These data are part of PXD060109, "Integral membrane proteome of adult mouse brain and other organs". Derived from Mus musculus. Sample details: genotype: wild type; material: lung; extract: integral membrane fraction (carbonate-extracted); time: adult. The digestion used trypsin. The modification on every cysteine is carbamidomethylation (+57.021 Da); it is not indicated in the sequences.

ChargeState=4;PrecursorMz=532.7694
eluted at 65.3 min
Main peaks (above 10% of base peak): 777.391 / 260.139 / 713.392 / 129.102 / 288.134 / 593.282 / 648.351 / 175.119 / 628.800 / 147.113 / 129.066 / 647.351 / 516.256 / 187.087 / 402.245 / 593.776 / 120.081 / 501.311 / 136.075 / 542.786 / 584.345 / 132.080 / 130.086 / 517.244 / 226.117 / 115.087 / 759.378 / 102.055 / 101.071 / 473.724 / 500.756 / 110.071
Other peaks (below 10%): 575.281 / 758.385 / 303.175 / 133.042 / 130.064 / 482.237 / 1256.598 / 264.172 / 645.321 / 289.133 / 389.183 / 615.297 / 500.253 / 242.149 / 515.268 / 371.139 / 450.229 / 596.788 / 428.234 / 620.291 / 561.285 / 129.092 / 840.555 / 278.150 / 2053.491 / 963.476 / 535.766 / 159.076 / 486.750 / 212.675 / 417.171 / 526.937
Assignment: ADKLM[Oxidation]ISHSADAPQIQQMK (confidence 90%)
Modifications: oxidation on M5
Chemical formula: C89H150N26O30S2
Explained intensity: 40%
Backbone bonds with an ion: 8 of 18
Protein: Spectrin alpha chain, erythrocytic 1 (Spta1, P08032)
Species: Mus musculus
Residues whose order the peaks leave open: A1-M5, I6-S9, P13-Q14, I15-Q17
Assigned peaks:
ion	m/z
imm. Q	101.071
imm. H	110.071
y1-H2O+	129.102
y1-NH3+	130.086
y1+	147.113
a2+	159.076
y2+	278.150
y3-NH3+	389.183
b9++	500.253
y4-H2O+	516.256
y4-NH3+	517.244
b10++	535.766
b5+	575.281
b11++	593.282
b12-NH3++	620.291
b12++	628.800
y5+	647.351
b7-NH3+	758.385
y14++	777.391
b12+	1256.598